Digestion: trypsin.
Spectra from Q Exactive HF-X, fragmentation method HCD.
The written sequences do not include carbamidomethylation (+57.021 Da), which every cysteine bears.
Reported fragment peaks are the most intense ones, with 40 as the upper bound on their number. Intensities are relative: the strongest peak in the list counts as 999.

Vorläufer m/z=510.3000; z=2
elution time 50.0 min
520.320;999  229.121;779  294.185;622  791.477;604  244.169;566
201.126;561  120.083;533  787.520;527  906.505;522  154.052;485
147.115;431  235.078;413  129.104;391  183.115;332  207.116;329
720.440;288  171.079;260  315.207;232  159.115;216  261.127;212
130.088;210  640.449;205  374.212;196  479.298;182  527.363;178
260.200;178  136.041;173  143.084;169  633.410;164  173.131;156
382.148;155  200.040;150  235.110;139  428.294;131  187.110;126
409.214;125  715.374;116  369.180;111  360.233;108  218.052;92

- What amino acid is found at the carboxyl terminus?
  Lysine [K].

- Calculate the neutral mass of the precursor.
  1018.585 Da, the result of (m/z minus 1.00728) times 2.

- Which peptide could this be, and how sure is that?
  LDASLPYLK
Estimated confidence: secure, 99%
Also possible: none close

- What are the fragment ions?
  129.104 → y1-18
130.088 → y1-17
147.115 → y1
201.126 → a2
229.121 → b2
260.200 → y2
369.180 → b4-18
374.212 → internal-LPY
520.320 → y4
633.410 → y5
720.440 → y6
791.477 → y7
906.505 → y8
Apparently also in the isolation window: SM(ox)FLVLAPK, 2+, precursor 511.30. Ions: b2 235.078, y2 244.169, y3 315.207, b3 382.148, y4 428.294, y5 527.363, y6 640.449, y7 787.520